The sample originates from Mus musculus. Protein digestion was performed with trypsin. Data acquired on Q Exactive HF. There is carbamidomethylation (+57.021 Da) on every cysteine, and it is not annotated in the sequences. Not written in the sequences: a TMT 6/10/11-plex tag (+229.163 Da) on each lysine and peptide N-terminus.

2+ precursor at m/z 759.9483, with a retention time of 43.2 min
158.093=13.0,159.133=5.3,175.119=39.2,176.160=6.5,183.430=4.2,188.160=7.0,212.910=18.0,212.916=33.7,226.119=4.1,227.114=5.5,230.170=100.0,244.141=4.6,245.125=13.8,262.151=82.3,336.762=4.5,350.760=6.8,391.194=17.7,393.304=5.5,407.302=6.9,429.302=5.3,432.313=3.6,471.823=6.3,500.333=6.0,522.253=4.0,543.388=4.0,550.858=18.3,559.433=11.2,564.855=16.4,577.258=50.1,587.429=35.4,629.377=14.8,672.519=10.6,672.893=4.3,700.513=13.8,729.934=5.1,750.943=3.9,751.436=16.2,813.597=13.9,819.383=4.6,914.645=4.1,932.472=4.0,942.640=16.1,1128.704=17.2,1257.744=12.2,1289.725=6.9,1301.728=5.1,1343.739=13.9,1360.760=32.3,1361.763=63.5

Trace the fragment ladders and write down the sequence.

The precursor at m/z 759.9483, charge 2+, has a neutral mass of 1517.882 Da.

For the y series, read from the C-terminus and start from water plus a proton (19.018):
y1 175.119: +156.101 = R
y2 262.151: +87.032 = S
y3 391.194: +129.043 = E
y? 577.258: +186.064 = perhaps W, or A + D, or E + G (order unknown)
y? 819.383: +242.125 = perhaps E + L/I (order unknown)
y? 932.472: +113.089 = L/I
Difference between MH+ and the last y ion: 586.42 = K(+229.16) with the terminal +229.16

For the b series, read from the N-terminus and start from a proton (1.007):
b1 587.429: +586.422 = K(+229.16) with the terminal +229.16
b2 700.513: +113.084 = L/I
b3 813.597: +113.084 = L/I
b4 942.640: +129.043 = E
b? 1128.704: +186.064 = perhaps W, or A + D, or E + G (order unknown)
b? 1257.744: +129.040 = E
Taking water and the last b ion from MH+ leaves 243.13 = perhaps R + S (order unknown)

What the steps support is KLLE[186.064 Da]ESR; they leave the rest open. Read L as L or I.

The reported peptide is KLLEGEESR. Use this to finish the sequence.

GE weighs 186.064, for the gap of 186.064.
Total: 1517.882 Da calculated, 1517.882 Da from the precursor.

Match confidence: 99%
Interpreted peaks:
mz,ion
230.170,whole tag
262.151,y2
577.258,y5
175.119,y1
587.429,b1
391.194,y3
1128.704,b6
564.855,b6^2
751.436,precursor-NH3^2
942.640,b4
629.377,b7^2
813.597,b3
700.513,b2
245.125,y2-NH3
158.093,y1-NH3
1257.744,b7
559.433,a1
672.519,a2
471.823,b4^2
500.333,b5^2
819.383,y7
244.141,y2-H2O
672.893,b8^2
914.645,a4
932.472,y8
750.943,precursor-H2O^2